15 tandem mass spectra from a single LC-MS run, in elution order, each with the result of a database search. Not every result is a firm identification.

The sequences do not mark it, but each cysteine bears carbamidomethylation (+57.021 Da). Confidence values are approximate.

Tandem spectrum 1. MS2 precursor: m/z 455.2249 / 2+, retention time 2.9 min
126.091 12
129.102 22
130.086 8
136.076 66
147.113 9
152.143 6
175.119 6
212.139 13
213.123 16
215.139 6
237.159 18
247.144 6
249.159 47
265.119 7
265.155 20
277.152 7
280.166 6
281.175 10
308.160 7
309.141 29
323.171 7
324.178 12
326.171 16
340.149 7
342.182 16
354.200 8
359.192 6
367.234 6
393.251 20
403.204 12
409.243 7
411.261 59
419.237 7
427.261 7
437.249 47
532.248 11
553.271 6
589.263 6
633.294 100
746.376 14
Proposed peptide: YITENNR
Posterior probability: 0.98
PTMs: none
Fragment matches: y1+ 175.119, y3+ 403.204, y4+ 532.248, y5+ 633.294, y6+ 746.376, b2+ 277.152, a2+ 249.159, imm(Y) 136.076

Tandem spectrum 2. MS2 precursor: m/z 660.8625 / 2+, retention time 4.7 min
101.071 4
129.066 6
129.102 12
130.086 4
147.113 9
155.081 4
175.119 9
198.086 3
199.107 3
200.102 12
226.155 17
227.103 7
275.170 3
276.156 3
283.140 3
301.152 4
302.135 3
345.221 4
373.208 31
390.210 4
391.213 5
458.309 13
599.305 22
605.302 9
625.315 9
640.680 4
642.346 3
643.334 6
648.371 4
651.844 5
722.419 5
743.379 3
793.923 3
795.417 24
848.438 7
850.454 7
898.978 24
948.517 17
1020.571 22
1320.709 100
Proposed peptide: GAATPKPVPEPEK
Posterior probability: 0.99
PTMs: none
Fragment matches: y1+ 147.113, y2+ 276.156, y3+ 373.208, y5+ 599.305, y7+ 795.417, y9+ 1020.571, b2+ 129.066, b3+ 200.102, b4+ 301.152, b8+ 722.419, b10+ 948.517, y1-H2O+ 129.102, y1-NH3+ 130.086, b4-H2O+ 283.140, a2+ 101.071, precursor+ 1320.709, internal-PKPVPE 648.371

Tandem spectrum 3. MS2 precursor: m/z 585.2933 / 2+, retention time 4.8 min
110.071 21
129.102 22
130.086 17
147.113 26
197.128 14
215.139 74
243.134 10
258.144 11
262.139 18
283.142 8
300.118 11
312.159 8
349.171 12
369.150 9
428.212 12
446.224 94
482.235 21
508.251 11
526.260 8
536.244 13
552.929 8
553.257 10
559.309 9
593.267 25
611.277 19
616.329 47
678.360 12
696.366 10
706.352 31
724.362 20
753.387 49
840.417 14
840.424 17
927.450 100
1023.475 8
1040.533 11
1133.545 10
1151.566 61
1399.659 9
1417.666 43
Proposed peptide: EISSHGLPSDK
Posterior probability: 0.99
PTMs: none
Fragment matches: y1+ 147.113, y2+ 262.139, y3+ 349.171, y4+ 446.224, y5+ 559.309, y6+ 616.329, y7+ 753.387, y8+ 840.424, y9+ 927.450, y10+ 1040.533, b2+ 243.134, b6+ 611.277, b7+ 724.362, b10+ 1023.475, y1-H2O+ 129.102, y1-NH3+ 130.086, y4-H2O+ 428.212, b3-H2O+ 312.159, b5-H2O+ 536.244, b6-H2O+ 593.267, b7-H2O+ 706.352, a2+ 215.139, a7+ 696.366, internal-PSD 300.118, internal-SSHG 369.150, imm(H) 110.071

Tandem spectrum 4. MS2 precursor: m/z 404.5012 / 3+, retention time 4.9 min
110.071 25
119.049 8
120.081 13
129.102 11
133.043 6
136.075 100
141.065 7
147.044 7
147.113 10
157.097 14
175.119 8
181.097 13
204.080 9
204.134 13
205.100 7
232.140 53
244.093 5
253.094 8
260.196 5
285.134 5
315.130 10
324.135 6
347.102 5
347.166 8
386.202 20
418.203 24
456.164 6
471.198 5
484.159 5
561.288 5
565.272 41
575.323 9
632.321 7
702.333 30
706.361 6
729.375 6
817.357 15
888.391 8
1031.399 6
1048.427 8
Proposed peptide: YCADHFADGR
Posterior probability: 0.99
PTMs: only the fixed ones
Fragment matches: y1+ 175.119, y2+ 232.140, y3+ 347.166, y4+ 418.203, y5+ 565.272, y6+ 702.333, y7+ 817.357, y8+ 888.391, y9+ 1048.427, y9-NH3+ 1031.399, internal-ADG 244.093, internal-DH 253.094, internal-HF 285.134, internal-CAD 347.102, internal-ADHF 471.198, internal-CADH 484.159, imm(H) 110.071, imm(F) 120.081, imm(C(cam)) 133.043, imm(Y) 136.075

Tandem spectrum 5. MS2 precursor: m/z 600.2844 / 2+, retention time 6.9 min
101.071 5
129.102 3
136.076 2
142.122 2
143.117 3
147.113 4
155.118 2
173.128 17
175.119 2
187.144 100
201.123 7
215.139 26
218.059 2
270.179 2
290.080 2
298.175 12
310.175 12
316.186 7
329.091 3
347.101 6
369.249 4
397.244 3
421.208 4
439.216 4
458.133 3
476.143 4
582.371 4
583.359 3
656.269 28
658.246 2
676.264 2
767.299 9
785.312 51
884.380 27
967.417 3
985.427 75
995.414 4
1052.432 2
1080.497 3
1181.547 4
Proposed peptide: TLTVEGCEYK
Posterior probability: 0.99
PTMs: only the fixed ones
Fragment matches: y1+ 147.113, y2+ 310.175, y3+ 439.216, y5+ 656.269, y6+ 785.312, y7+ 884.380, y8+ 985.427, b2+ 215.139, b3+ 316.186, y1-H2O+ 129.102, y3-H2O+ 421.208, y6-H2O+ 767.299, y8-H2O+ 967.417, y9-H2O+ 1080.497, b3-H2O+ 298.175, b4-H2O+ 397.244, a2+ 187.144, internal-TV-CO 173.128, internal-TV 201.123, internal-GC 218.059, internal-CE 290.080, internal-EGC-H2O 329.091, internal-EGC 347.101, internal-EGCE 476.143, imm(Y) 136.076

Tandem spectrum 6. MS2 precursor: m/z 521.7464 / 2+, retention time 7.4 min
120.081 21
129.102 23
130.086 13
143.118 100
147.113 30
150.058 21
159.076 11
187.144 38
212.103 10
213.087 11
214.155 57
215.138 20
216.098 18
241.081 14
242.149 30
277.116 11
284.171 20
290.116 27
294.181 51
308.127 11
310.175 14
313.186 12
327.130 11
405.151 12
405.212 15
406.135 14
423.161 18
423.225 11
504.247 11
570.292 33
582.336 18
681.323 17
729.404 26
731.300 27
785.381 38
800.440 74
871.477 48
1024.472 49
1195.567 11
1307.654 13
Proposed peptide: QESQFEFK
Posterior probability: 0.99
PTMs: none
Fragment matches: y1+ 147.113, y2+ 294.181, y3+ 423.225, y4+ 570.292, y6+ 785.381, y1-H2O+ 129.102, y1-NH3+ 130.086, y3-H2O+ 405.212, y5-NH3+ 681.323, b2-NH3+ 241.081, b3-H2O+ 327.130, b6-H2O+ 731.300, imm(F) 120.081

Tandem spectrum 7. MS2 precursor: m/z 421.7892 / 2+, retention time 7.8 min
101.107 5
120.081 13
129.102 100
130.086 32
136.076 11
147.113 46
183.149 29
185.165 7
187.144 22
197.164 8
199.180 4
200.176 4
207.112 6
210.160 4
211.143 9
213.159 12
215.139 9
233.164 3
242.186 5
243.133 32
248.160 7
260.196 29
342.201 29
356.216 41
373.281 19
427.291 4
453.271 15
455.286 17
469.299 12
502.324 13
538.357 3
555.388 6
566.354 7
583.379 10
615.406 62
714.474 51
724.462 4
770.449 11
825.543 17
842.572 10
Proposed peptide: KVLELLK
Posterior probability: 0.99
PTMs: none
Fragment matches: y1+ 147.113, y2+ 260.196, y3+ 373.281, y4+ 502.324, y5+ 615.406, y6+ 714.474, b5+ 583.379, y1-H2O+ 129.102, y1-NH3+ 130.086, y2-H2O+ 242.186, b2-H2O+ 210.160, b2-NH3+ 211.143, b4-NH3+ 453.271, b5-NH3+ 566.354, a1+ 101.107, a2+ 200.176, a5+ 555.388, precursor+ 842.572, internal-VL-CO 185.165, internal-VL 213.159, internal-LE-CO 215.139, internal-LE 243.133, internal-VLE 342.201, internal-LEL 356.216, internal-VLEL 455.286, internal-LELL 469.299

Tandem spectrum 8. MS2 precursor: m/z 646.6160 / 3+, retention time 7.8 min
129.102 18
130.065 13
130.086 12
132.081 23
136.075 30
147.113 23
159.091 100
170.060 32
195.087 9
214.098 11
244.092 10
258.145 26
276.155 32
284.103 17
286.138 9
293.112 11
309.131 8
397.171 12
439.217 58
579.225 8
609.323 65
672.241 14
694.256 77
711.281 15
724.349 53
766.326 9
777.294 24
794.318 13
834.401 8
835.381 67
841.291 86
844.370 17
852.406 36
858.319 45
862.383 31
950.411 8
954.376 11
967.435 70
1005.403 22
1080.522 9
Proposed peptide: WNGHTDM[+15.9949]IDQDGLYEK
Posterior probability: 0.99
PTMs: oxidation on M7
Fragment matches: y1+ 147.113, y2+ 276.155, y3+ 439.217, y5+ 609.323, y6+ 724.349, y7+ 852.406, y8+ 967.435, y9+ 1080.522, b6+ 711.281, b7+ 858.319, y1-H2O+ 129.102, y1-NH3+ 130.086, y2-H2O+ 258.145, y7-H2O+ 834.401, y7-NH3+ 835.381, y8-NH3+ 950.411, b2-NH3+ 284.103, b5-NH3+ 579.225, b6-NH3+ 694.256, b7-CH4SO+ 794.318, b7-NH3+ 841.291, b8-NH3+ 954.376, internal-GH 195.087, internal-DQ 244.092, internal-DGL 286.138, internal-YE 293.112, internal-NGH 309.131, imm(Y) 136.075, imm(W) 159.091

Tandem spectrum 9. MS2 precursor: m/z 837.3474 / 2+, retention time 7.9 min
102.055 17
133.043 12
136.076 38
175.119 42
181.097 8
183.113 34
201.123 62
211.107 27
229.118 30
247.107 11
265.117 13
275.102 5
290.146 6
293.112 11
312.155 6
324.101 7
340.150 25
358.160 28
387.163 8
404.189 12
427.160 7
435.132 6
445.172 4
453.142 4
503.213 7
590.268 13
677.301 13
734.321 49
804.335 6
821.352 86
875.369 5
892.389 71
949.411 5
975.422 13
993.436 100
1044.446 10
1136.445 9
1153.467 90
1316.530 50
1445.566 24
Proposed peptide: EVEYCTASGSWNDR
Posterior probability: 0.99
PTMs: only the fixed ones
Fragment matches: y1+ 175.119, y2+ 290.146, y3+ 404.189, y4+ 590.268, y5+ 677.301, y6+ 734.321, y7+ 821.352, y8+ 892.389, y9+ 993.436, y10+ 1153.467, y11+ 1316.530, y12+ 1445.566, b2+ 229.118, b3+ 358.160, y3-NH3+ 387.163, y8-NH3+ 875.369, y9-H2O+ 975.422, y10-NH3+ 1136.445, b2-H2O+ 211.107, b3-H2O+ 340.150, b4-H2O+ 503.213, a1+ 102.055, a2+ 201.123, internal-EY-CO 265.117, internal-EY-H2O 275.102, internal-EY 293.112, internal-YC 324.101, internal-EYC-H2O 435.132, internal-EYC 453.142, imm(C(cam)) 133.043, imm(Y) 136.076

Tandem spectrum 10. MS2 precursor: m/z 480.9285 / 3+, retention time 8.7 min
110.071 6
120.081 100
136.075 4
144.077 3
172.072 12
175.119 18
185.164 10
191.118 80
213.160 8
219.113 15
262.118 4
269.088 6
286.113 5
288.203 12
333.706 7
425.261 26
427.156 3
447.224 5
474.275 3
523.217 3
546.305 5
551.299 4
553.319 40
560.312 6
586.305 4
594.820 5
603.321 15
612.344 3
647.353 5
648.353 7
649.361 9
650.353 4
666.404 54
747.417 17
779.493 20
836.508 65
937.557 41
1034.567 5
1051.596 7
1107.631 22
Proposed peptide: AFNGNTGLIQHLR
Posterior probability: 0.98
PTMs: none
Fragment matches: y1+ 175.119, y2+ 288.203, y3+ 425.261, y4+ 553.319, y5+ 666.404, y5++ 333.706, y6+ 779.493, y7+ 836.508, y8+ 937.557, y9+ 1051.596, b2+ 219.113, y9-NH3+ 1034.567, y10-NH3++ 546.305, y11-NH3++ 603.321, a2+ 191.118, internal-NG-CO 144.077, internal-NG 172.072, internal-FN 262.118, internal-NGN 286.113, imm(H) 110.071, imm(F) 120.081

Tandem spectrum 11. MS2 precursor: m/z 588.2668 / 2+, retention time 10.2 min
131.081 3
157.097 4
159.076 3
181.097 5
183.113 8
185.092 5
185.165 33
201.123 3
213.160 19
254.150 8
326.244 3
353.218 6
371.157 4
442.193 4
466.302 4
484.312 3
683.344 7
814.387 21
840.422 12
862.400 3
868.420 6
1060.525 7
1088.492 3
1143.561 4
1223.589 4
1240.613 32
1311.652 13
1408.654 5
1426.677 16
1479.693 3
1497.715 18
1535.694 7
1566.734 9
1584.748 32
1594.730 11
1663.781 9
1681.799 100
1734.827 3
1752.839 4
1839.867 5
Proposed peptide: SPEFYEEFK
Posterior probability: 0.90
PTMs: none
Fragment matches: y6+ 862.400, y8+ 1088.492, b2+ 185.092, a2+ 157.097

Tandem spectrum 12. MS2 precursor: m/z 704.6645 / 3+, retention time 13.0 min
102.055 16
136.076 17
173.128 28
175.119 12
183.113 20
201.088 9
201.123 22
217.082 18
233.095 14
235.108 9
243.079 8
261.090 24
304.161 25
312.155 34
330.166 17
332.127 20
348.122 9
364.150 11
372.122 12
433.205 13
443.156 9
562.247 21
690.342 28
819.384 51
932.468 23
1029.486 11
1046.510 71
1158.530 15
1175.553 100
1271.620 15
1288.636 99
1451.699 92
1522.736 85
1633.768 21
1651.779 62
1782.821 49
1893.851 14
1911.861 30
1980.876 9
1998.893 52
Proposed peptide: LSEMEAYLENIEKEEER
Posterior probability: 0.99
PTMs: none
Fragment matches: y1+ 175.119, y2+ 304.161, y3+ 433.205, y4+ 562.247, y5+ 690.342, y6+ 819.384, y7+ 932.468, y8+ 1046.510, y9+ 1175.553, y10+ 1288.636, y11+ 1451.699, y12+ 1522.736, y13+ 1651.779, y14+ 1782.821, y15+ 1911.861, y16+ 1998.893, b2+ 201.123, b3+ 330.166, y8-NH3+ 1029.486, y9-NH3+ 1158.530, y10-NH3+ 1271.620, y13-H2O+ 1633.768, y15-H2O+ 1893.851, y16-H2O+ 1980.876, b2-H2O+ 183.113, b3-H2O+ 312.155, a2+ 173.128, internal-EA 201.088, internal-SE 217.082, internal-EM-CO 233.095, internal-AY 235.108, internal-EM-H2O 243.079, internal-EM 261.090, internal-MEA 332.127, internal-SEM 348.122, internal-EAY 364.150, imm(E) 102.055, imm(Y) 136.076

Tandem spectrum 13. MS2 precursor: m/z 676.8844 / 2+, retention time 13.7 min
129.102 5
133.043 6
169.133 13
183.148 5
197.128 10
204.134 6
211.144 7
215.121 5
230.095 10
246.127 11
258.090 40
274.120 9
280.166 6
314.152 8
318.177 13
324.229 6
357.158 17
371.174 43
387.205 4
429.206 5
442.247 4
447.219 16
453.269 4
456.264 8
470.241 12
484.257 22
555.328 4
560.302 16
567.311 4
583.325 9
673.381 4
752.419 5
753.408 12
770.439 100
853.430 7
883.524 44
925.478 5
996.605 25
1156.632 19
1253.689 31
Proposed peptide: VPCILPIIENGK
Posterior probability: 0.99
PTMs: only the fixed ones
Fragment matches: y2+ 204.134, y3+ 318.177, y4+ 447.219, y5+ 560.302, y6+ 673.381, y7+ 770.439, y8+ 883.524, y9+ 996.605, y10+ 1156.632, y11+ 1253.689, b2+ 197.128, b3+ 357.158, b4+ 470.241, b5+ 583.325, y1-H2O+ 129.102, y4-H2O+ 429.206, y7-NH3+ 753.408, a2+ 169.133, a4+ 442.247, a5+ 555.328, internal-LP-CO 183.148, internal-LP 211.144, internal-PC-CO 230.095, internal-CI-CO 246.127, internal-PC 258.090, internal-CI 274.120, internal-ILP 324.229, internal-PCI 371.174, internal-CIL 387.205, internal-PIIE 453.269, internal-PCIL 484.257, internal-PIIEN 567.311, imm(C(cam)) 133.043

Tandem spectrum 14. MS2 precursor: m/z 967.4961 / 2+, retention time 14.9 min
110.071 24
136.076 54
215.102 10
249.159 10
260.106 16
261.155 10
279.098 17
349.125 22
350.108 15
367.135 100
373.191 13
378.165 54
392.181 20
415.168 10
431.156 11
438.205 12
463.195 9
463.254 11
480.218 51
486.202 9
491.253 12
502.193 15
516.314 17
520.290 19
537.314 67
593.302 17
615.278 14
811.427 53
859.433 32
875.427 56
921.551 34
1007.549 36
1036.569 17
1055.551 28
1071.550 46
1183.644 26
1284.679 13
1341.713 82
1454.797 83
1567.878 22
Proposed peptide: VDYIMQLPVPM[+15.9949]DAALNK
Posterior probability: 0.80
Alternative assignments: VDYIM[+15.9949]QLPVPMDAALNK (prob. 0.10)
The peaks do not settle the modification site.
Fragment matches, taking the likeliest candidate: y2+ 261.155, y5+ 516.314, y8+ 875.427, y10+ 1071.550, b2+ 215.102, b3+ 378.165, b4+ 491.253, y8-CH4SO+ 811.427, y10-CH4SO+ 1007.549, a4+ 463.254, internal-IMQ 373.191, internal-DYI 392.181, internal-PM[+15.9949]DA 431.156, internal-PM[+15.9949]DAA 502.193, internal-PM[+15.9949]DAAL 615.278, imm(Y) 136.076

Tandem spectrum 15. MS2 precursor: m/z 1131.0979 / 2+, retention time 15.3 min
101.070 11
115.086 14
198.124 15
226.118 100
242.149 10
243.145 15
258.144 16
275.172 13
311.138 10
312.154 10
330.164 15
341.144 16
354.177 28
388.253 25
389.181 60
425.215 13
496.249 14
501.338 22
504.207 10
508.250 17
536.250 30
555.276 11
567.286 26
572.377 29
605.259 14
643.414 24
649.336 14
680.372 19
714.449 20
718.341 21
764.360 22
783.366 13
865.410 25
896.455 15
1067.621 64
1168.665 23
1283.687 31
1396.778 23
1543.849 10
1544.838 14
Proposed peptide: ITDPQYFLDTPQQAAAILQK
Posterior probability: 0.99
PTMs: none
Fragment matches: y2+ 275.172, y3+ 388.253, y4+ 501.338, y5+ 572.377, y6+ 643.414, y7+ 714.449, y10+ 1067.621, y11+ 1168.665, y12+ 1283.687, y13+ 1396.778, y14+ 1543.849, b3+ 330.164, b5+ 555.276, b6+ 718.341, b7+ 865.410, y2-NH3+ 258.144, b3-H2O+ 312.154, internal-PQ-CO 198.124, internal-PQ 226.118, internal-LQ 242.149, internal-YF 311.138, internal-DPQ 341.144, internal-PQQ 354.177, internal-PQY 389.181, internal-PQQA 425.215, internal-PQQAA 496.249, internal-DPQY 504.207, internal-PQYF 536.250, internal-PQQAAA 567.286, internal-PQYFL 649.336, internal-PQYFLD 764.360, imm(Q) 101.070

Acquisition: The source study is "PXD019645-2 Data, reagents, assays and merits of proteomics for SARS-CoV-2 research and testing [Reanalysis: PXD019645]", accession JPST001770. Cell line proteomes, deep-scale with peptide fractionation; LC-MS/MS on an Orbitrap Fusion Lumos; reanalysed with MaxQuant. The protease here was trypsin. The instrument in this experiment was Orbitrap Fusion Lumos.